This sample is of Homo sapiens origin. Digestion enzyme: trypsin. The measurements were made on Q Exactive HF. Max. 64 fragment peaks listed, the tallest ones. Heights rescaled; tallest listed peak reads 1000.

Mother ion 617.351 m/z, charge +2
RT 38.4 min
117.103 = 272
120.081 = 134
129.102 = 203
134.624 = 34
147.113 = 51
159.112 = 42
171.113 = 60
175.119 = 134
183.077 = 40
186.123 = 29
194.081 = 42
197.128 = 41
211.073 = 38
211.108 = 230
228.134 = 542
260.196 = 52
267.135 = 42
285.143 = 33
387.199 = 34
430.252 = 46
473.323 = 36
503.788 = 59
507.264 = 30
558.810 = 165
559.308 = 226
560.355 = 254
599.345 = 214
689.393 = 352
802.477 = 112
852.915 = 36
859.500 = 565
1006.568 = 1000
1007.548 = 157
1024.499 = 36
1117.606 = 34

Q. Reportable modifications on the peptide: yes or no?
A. No.

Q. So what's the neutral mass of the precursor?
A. 1232.687 Da. Working: subtract the proton mass 1.00728 from the m/z, then multiply by 2.

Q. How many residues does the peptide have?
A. Length: 11 residues.

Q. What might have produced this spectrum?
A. VQFGIESGKLR
Estimated confidence: 99%
Not ruled out: -

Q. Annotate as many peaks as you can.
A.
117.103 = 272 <?>
120.081 = 134 <Imm-F>
129.102 = 203 <?>
134.624 = 34 <?>
147.113 = 51 <?>
159.112 = 42 <?>
171.113 = 60 <int. GI>
175.119 = 134 <y1>
183.077 = 40 <?>
186.123 = 29 <int. GK>
194.081 = 42 <?>
197.128 = 41 <?>
211.073 = 38 <?>
211.108 = 230 <b2-NH3>
228.134 = 542 <b2>
260.196 = 52 <?>
267.135 = 42 <?>
285.143 = 33 <?>
387.199 = 34 <?>
430.252 = 46 <y8++>
473.323 = 36 <y4>
503.788 = 59 <y9++>
507.264 = 30 <?>
558.810 = 165 <y10-H2O++>
559.308 = 226 <y10-NH3++>
560.355 = 254 <y5>
599.345 = 214 <?>
689.393 = 352 <y6>
802.477 = 112 <y7>
852.915 = 36 <?>
859.500 = 565 <y8>
1006.568 = 1000 <y9>
1007.548 = 157 <?>
1024.499 = 36 <?>
1117.606 = 34 <y10-NH3>

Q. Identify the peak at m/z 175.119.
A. The peak at m/z 175.119 comes from y1, that is, the last residue (R), charge 1+.

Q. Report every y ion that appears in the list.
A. y1, y4, y5, y6, y7, y8 and y9.

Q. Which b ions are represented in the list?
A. b2.

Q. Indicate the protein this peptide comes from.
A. Pyruvate kinase PKLR (PKLR, P30613), residues 533 to 543.